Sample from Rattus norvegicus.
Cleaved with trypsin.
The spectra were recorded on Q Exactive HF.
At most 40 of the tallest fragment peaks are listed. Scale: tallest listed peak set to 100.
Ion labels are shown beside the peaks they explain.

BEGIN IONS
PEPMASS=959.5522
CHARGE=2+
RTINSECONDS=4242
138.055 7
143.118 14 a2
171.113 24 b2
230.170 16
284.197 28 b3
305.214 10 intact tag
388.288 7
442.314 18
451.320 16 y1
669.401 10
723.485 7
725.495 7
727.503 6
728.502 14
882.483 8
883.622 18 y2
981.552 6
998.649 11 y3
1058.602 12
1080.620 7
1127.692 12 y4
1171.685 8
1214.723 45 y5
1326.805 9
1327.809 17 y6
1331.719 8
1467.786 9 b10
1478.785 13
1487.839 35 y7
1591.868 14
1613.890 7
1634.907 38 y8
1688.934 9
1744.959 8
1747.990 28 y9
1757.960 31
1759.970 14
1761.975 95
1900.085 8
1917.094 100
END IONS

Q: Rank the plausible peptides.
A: AVLFC(cam)LSEDK(tmtpro)K(tmtpro)
Confidence in the match: 99%
Alternatives: none